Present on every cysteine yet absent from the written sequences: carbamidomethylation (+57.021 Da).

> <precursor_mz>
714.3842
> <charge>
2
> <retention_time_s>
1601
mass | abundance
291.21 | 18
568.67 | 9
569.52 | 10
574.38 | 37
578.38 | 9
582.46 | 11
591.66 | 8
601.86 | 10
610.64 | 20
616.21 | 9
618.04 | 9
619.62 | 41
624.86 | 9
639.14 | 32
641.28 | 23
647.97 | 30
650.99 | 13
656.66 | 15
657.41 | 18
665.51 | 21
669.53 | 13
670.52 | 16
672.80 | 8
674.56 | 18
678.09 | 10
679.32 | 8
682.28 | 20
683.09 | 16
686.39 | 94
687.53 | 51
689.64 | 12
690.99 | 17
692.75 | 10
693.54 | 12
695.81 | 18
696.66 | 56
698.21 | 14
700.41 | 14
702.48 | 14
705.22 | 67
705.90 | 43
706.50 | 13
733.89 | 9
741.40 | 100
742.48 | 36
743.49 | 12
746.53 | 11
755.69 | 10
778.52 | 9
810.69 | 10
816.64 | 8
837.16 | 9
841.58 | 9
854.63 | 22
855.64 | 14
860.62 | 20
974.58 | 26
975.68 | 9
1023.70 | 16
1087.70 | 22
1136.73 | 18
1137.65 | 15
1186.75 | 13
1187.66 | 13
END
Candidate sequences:
  KLVINNGN[Deamidated]GAVGDR (98%)
Elemental formula: C59H102N20O21; Calculated monoisotopic mass: 1426.7528 Da; Explained intensity: 22%; Cleavages seen: 7 of 13; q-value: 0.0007; From protein: CD44 antigen (CD44, Q28284); Taxon: Canis lupus; Measured neutral mass: 1426.754 Da; Residues whose order the peaks leave open: K1-L2, G9-R14
Ions assigned: 705.22 = precursor-H2O 2+ | 574.38 = y6 | 974.58 = y10 | 854.63 = b8 | 1087.70 = y11 | 665.51 = b6-NH3 | 860.62 = y9 | 855.64 = b8 isotope | 1186.75 = y12 | 689.64 = y7 | 746.53 = y8 | 568.67 = b5 | 975.68 = y10 isotope

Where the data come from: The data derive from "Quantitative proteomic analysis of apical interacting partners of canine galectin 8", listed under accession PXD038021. In terms of species, the sample is from Canis lupus familiaris. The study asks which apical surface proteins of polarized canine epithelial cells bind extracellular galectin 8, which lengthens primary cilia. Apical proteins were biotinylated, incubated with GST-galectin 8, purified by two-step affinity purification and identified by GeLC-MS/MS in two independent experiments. Experimental condition: treatment: GST-galectin 8 pull-down; extract: apical biotinylation and two-step affinity purification. enzyme=trypsin. How were the spectra acquired? On LTQ Orbitrap Elite, using CID. Fragment masses are of low resolution, good to about 0.5 m/z.